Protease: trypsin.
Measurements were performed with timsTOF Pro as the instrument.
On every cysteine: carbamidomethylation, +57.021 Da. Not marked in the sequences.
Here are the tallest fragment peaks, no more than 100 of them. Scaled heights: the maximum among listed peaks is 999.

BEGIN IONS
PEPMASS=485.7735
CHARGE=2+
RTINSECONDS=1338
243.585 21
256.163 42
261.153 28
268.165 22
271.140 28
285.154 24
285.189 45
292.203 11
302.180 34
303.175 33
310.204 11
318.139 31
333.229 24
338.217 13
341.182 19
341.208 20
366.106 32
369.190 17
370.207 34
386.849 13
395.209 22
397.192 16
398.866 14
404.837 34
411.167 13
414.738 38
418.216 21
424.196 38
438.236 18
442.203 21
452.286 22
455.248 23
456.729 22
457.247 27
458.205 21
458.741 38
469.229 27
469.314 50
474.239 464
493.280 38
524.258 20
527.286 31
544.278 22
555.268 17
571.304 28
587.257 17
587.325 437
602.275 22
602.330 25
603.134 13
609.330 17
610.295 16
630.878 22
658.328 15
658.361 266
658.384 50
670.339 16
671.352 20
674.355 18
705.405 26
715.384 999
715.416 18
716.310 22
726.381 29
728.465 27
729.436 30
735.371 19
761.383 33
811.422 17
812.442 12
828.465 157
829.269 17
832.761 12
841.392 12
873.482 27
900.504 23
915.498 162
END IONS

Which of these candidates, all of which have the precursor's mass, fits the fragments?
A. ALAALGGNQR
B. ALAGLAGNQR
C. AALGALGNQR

Option C. The b and y ion matches total 4 for A, 5 for B and 8 for C.

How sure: 0.99
Peak identities: {"y(7)": 715.384, "y(4)": 474.239, "y(5)": 587.325, "y(6)": 658.361, "y(8)": 828.465, "b(3)": 256.163, "y(8)(2+)": 414.738, "y(2)": 303.175, "internal-LGN": 285.154}